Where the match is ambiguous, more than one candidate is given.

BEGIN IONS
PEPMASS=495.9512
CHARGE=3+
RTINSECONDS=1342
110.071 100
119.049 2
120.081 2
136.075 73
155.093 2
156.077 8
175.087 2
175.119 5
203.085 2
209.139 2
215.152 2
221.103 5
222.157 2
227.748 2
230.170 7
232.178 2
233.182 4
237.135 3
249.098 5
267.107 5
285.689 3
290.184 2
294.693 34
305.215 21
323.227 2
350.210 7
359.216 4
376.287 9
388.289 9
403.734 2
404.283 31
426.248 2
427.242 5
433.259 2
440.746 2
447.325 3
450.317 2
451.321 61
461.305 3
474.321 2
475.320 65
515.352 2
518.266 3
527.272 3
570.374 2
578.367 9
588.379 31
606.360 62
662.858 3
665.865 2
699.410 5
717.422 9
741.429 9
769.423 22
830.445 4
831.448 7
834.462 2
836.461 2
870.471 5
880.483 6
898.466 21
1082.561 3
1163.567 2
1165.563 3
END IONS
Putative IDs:
1. [TMTpro]-VAMYEHK[TMTpro]	99%
Mods: a TMTpro tag on the N-terminus and a TMTpro tag on K7
Error: +0.7 ppm
Backbone bonds with an ion: 6 of 6
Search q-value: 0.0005
Taxon: Homo sapiens
Observed mass: 1484.832 Da
Termini: one end was not made by the enzyme
Residues the ladder does not order: none
Peak annotations:
m/z 451.321: y1
m/z 588.379: y2
m/z 294.693: y2^2
m/z 717.422: y3
m/z 359.216: y3^2
m/z 880.483: y4
m/z 440.746: y4^2
m/z 1082.561: y6
m/z 404.283: b1
m/z 475.320: b2
m/z 606.360: b3
m/z 769.423: b4
m/z 898.466: b5
m/z 518.266: b6^2
m/z 699.410: y3-H2O
m/z 350.210: y3-H2O^2
m/z 376.287: a1
m/z 447.325: a2
m/z 578.367: a3
m/z 741.429: a4
m/z 870.471: a5
m/z 203.085: int AM
m/z 249.098: int EH-H2O
m/z 267.107: int EH
m/z 110.071: imm H
m/z 136.075: imm Y
m/z 305.215: whole tag

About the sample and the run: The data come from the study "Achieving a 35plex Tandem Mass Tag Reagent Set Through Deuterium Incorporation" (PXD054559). In terms of species, the sample is from Homo sapiens. The enzyme used for digestion was trypsin. Fragmentation technique: HCD.